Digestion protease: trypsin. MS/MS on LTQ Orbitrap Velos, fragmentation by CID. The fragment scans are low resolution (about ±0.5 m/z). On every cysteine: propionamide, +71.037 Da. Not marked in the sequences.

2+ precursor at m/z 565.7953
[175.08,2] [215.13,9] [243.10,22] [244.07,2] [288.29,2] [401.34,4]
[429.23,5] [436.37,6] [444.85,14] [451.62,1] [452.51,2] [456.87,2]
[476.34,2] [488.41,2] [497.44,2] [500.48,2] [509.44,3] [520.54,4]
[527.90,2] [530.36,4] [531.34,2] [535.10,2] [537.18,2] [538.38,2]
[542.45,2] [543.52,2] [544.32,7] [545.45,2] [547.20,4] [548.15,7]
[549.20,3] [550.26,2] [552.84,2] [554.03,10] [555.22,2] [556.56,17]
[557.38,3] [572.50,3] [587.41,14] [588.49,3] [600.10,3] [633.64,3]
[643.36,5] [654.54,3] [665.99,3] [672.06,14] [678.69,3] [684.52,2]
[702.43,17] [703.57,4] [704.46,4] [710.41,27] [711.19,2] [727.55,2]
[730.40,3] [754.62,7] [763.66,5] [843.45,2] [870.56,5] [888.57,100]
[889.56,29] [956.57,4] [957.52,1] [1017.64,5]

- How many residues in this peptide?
  Peptide length = 9 residues.

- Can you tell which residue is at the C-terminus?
  That is arginine (R).

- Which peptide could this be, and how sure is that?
  - IEWDGELIR: secure, 99%

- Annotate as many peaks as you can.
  {"y2": 288.29, "y4": 530.36, "y5": 587.41, "y6": 702.43, "y7": 888.57, "y7^2": 444.85, "y8": 1017.64, "y8^2": 509.44, "b2": 243.10, "b3": 429.23, "b4": 544.32, "b6": 730.40, "b7": 843.45, "b8": 956.57, "y7-H2O": 870.56, "a2": 215.13, "p-H2O^2": 556.56, "y4 isotope": 531.34, "b4 isotope": 545.45, "y5 isotope": 588.49, "y6 isotope": 703.57, "y7 isotope": 889.56, "b8 isotope": 957.52}

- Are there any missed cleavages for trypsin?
  No missed cleavages.

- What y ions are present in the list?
  y2, y4, y5, y6, y7 and y8.